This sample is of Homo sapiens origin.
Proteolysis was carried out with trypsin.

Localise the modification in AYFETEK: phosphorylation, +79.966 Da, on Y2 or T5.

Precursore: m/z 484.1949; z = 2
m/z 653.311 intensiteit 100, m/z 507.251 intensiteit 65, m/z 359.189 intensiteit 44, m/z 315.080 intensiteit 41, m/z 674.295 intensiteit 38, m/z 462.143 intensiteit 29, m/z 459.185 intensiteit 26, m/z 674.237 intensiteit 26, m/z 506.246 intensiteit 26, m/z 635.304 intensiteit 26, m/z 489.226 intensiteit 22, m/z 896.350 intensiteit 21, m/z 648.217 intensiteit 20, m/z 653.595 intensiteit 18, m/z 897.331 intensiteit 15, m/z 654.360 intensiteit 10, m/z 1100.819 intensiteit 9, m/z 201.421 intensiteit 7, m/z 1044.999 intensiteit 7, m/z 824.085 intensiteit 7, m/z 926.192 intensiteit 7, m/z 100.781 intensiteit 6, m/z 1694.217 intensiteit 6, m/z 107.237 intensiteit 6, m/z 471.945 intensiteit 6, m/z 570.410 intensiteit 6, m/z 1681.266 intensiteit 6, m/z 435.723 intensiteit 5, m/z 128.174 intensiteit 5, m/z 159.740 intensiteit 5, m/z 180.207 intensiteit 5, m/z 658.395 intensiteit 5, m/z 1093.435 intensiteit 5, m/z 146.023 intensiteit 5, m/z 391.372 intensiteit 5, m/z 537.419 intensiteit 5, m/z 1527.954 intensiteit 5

The site that agrees with b2 at 315.080, b3 at 462.143 and y5 at 653.311 is Y2 and not T5. Y2 carries the modification: AY[Phospho]FETEK.

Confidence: 0.95
Ions assigned:
- b2, 315.08
- y3-H2O, 359.19
- b3, 462.14
- y4-NH3, 489.23
- y4, 506.25
- y5-H2O, 635.30
- y5, 653.31
- y6, 896.35